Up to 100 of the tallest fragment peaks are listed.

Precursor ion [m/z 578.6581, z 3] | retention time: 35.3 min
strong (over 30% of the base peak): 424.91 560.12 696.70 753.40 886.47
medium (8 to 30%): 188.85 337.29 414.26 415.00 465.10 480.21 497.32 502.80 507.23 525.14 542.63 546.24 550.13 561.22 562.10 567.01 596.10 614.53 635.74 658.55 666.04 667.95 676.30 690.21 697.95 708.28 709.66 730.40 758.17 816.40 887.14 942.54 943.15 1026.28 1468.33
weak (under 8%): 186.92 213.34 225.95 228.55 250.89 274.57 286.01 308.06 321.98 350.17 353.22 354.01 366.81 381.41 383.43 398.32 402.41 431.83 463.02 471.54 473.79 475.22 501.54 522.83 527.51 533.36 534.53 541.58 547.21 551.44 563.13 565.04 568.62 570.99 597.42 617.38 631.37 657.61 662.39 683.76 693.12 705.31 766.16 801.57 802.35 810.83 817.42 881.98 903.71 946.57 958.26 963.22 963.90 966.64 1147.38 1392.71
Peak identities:
y4: 402.41
y6: 614.53
y8(2+): 424.91
y14: 1392.71
y14(2+): 696.70
y14(3+): 465.10
y15(2+): 753.40
y15(3+): 502.80
y16(2+): 810.83
b9: 886.47
y5-18: 497.32
y6-17: 597.42
b6-18: 525.14
Putative IDs: {"LDIGGSDIDPHVIAIAK": 0.99}
Chemical formula: C77H128N20O25
Monoisotopic mass: 1732.9359 Da
Cleavages seen: 6 of 16
Source protein: Putative N6-adenine-specific DNA methylase (C8U37_10954, A0A2T5IKE1)
Position in protein: 253-269
Organism: Trichococcus patagoniensis
Neutral mass: 1732.952 Da
Stretches of unproven order: G4-D9, P10-H11, V12-I13, A14-K17

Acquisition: Species: Trichococcus patagoniensis. Experimental condition: strain: DSM 18806T; material: cells; treatment: growth at 0 °C; extract: French press lysate, in-gel tryptic digest; fraction: gel slice b. The digestion used trypsin. Spectra were recorded on LTQ Orbitrap using CID fragmentation. Fragment masses are of low resolution, good to about 0.5 m/z.